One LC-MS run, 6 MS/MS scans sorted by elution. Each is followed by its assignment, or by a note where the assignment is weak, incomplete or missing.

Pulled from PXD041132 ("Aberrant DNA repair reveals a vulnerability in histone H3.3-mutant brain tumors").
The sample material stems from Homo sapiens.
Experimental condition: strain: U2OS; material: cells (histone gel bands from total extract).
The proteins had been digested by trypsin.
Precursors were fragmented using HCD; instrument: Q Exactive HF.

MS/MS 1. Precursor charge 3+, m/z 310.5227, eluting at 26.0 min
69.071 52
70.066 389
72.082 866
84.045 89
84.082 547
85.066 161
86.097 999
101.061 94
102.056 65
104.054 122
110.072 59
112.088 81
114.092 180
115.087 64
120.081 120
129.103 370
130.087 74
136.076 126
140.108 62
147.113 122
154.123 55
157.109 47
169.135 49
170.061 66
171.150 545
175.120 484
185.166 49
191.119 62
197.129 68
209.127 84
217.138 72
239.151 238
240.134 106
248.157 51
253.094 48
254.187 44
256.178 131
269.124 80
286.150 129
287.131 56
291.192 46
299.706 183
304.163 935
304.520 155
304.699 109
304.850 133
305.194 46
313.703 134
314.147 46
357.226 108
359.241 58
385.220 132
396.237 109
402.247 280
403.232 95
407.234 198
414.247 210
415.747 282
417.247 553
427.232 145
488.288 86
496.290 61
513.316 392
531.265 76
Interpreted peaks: 175.12 [y1], 304.16 [y2], 417.25 [y3], 209.13 [y3^2], 415.75 [y6^2], 256.18 [b2], 385.22 [b3], 513.32 [b4], 313.70 [b5^2], 157.11 [y1-H2O], 286.15 [y2-H2O], 407.23 [y6-NH3^2], 239.15 [b2-NH3], 496.29 [b4-NH3], 248.16 [b4-H2O^2], 304.70 [b5-H2O^2], 305.19 [b5-NH3^2], 357.23 [a3], 304.52 [parent-H2O^3], 304.85 [parent-NH3^3], 396.24 [int REK-H2O], 414.25 [int REK], 72.08 [imm(V)], 84.05 [imm(E-H2O)], 84.08 [imm(K-NH3)], 86.10 [imm(L/I)], 102.06 [imm(E)], 112.09 [imm(R-NH3)]
Proposed peptide: VREKIER
Chance of being right: 85%
Molecular formula: C39H72N14O12 | Observed mass: 928.546 Da | Stretches of unproven order: none

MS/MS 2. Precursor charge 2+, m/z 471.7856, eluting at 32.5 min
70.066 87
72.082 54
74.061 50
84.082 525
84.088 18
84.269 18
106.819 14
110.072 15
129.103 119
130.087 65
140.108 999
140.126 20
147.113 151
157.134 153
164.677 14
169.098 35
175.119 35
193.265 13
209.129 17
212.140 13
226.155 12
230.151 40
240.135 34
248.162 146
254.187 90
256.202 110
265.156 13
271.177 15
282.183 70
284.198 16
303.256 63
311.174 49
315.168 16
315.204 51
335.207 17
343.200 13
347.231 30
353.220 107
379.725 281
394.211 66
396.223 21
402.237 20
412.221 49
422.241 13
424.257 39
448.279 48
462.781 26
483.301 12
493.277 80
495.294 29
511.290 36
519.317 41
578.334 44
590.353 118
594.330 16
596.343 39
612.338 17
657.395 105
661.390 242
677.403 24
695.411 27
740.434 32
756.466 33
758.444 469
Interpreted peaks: 147.11 [y1], 248.16 [y2], 347.23 [y3], 661.39 [y6], 758.44 [y7], 379.73 [y7^2], 282.18 [b3], 396.22 [b4], 596.34 [b6], 695.41 [b7], 129.10 [y1-H2O], 130.09 [y1-NH3], 230.15 [y2-H2O], 740.43 [y7-H2O], 578.33 [b6-H2O], 677.40 [b7-H2O], 157.13 [a2], 254.19 [a3], 462.78 [parent-H2O^2], 315.17 [int NSI], 412.22 [int PNSI], 511.29 [int PNSIV], 612.34 [int PNSIVT], 70.07 [imm(P)], 72.08 [imm(V)], 74.06 [imm(T)], 84.08 [imm(K-NH3)]
Proposed peptide: LAPNSIVTK
Chance of being right: 70%
Observed mass: 941.557 Da

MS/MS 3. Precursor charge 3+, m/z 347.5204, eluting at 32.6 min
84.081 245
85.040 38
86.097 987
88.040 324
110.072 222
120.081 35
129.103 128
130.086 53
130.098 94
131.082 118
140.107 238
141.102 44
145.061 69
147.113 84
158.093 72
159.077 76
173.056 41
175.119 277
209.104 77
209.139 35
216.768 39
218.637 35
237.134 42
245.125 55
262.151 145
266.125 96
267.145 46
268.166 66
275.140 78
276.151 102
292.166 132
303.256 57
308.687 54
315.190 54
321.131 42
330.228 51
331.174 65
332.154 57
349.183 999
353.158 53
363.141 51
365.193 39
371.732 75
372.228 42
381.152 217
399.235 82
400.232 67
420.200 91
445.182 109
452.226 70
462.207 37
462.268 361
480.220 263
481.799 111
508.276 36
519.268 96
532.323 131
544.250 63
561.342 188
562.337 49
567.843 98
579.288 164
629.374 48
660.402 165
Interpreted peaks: 175.12 [y1], 262.15 [y2], 349.18 [y3], 462.27 [y4], 660.40 [y6], 399.24 [y7^2], 173.06 [b2], 381.15 [b4], 480.22 [b5], 579.29 [b6], 158.09 [y1-NH3], 245.13 [y2-NH3], 331.17 [y3-H2O], 332.15 [y3-NH3], 363.14 [b4-H2O], 462.21 [b5-H2O], 88.04 [a1], 145.06 [a2], 353.16 [a4], 452.23 [a5], 209.10 [int AH], 209.14 [int HV-CO], 237.13 [int HV], 266.13 [int GAH], 365.19 [int GAHV], 86.10 [imm(L/I)], 110.07 [imm(H)]
Proposed peptide: DGAHVVISSR
Chance of being right: 99%
Molecular formula: C43H73N15O15 | Observed mass: 1039.539 Da | Stretches of unproven order: D1-G2

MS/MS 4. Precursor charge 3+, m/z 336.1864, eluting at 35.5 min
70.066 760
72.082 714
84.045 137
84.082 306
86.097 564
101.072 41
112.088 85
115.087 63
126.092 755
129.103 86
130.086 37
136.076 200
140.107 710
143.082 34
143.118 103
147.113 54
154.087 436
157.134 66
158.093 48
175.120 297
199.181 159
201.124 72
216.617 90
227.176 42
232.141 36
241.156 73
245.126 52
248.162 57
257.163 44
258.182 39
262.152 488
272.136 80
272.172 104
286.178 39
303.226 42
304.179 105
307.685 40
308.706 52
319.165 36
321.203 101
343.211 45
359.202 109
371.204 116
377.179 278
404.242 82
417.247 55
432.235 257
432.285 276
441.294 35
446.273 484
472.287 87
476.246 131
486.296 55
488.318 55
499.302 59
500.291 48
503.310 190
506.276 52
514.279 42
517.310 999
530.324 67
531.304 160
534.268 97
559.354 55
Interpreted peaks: 175.12 [y1], 262.15 [y2], 377.18 [y3], 476.25 [y4], 304.18 [b2], 432.24 [b3], 531.30 [b4], 158.09 [y1-NH3], 245.13 [y2-NH3], 514.28 [b4-NH3], 404.24 [a3], 503.31 [a4], 72.08 [imm(V)], 84.05 [imm(Q-NH3)], 101.07 [imm(Q)], 112.09 [imm(R-NH3)]
Proposed peptide: RFQVVDSR
Chance of being right: 99%
Molecular formula: C43H71N15O13 | Observed mass: 1005.537 Da | Stretches of unproven order: R1-F2

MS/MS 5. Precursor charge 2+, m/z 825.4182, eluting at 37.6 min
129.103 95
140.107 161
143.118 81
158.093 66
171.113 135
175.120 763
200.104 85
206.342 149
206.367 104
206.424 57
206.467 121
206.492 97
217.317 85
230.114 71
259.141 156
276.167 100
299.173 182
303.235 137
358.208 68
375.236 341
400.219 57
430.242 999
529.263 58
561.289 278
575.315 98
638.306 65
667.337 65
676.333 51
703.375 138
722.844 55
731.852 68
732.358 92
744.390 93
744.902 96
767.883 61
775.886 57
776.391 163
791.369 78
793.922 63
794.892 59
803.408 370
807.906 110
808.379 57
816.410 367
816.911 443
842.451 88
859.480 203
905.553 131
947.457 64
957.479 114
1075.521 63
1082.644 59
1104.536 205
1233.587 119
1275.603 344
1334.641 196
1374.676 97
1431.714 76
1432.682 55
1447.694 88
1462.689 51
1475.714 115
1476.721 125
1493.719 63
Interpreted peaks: 175.12 [y1], 276.17 [y2], 375.24 [y3], 575.32 [y5], 703.38 [y6], 859.48 [y7], 430.24 [y7^2], 561.29 [y9^2], 775.89 [y13^2], 171.11 [b2], 299.17 [b3], 400.22 [b4], 529.26 [b5], 676.33 [b6], 791.37 [b7], 947.46 [b8], 1075.52 [b9], 1275.60 [b11], 638.31 [b11^2], 1374.68 [b12], 1475.71 [b13], 158.09 [y1-NH3], 259.14 [y2-NH3], 358.21 [y3-NH3], 842.45 [y7-NH3], 957.48 [y8-NH3], 1104.54 [y9-NH3], 1233.59 [y10-NH3], 1334.64 [y11-NH3], 667.34 [y11-H2O^2], 1462.69 [y12-NH3], 731.85 [y12-NH3^2], 143.12 [a2], 816.41 [parent-H2O^2], 816.91 [parent-NH3^2], 200.10 [int AQ], 230.11 [int QT], 732.36 [y12-NH3^2 M+1], 1476.72 [b13 M+1]
Proposed peptide: VAQTEFDRQAEVTR
Chance of being right: 99%
Molecular formula: C69H112N22O25 | Observed mass: 1648.822 Da | Stretches of unproven order: A10-E11

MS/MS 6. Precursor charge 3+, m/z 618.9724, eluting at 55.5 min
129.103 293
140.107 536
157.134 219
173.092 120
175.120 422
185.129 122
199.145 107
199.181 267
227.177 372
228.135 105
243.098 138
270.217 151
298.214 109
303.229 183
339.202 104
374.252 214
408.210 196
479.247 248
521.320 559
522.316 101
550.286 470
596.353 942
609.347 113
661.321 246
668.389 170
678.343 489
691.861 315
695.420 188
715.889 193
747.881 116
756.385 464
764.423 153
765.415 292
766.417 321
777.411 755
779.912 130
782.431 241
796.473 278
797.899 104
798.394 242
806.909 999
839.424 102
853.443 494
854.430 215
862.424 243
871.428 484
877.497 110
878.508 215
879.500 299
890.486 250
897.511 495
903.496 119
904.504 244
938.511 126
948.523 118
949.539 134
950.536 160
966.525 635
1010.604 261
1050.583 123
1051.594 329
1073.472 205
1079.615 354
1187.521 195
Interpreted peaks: 175.12 [y1], 374.25 [y3], 521.32 [y4], 668.39 [y5], 782.43 [y6], 691.86 [y11^2], 756.39 [y12^2], 806.91 [y13^2], 871.43 [y14^2], 243.10 [b2], 1073.47 [b9], 1187.52 [b10], 797.90 [y13-H2O^2], 798.39 [y13-NH3^2], 862.42 [y14-H2O^2]
Proposed peptide: [+42.0106]-AETEERSLDNFFAKR
Chance of being right: 99%
Molecular formula: C80H123N23O28 | Observed mass: 1853.895 Da | Stretches of unproven order: E5-D9, A13-K14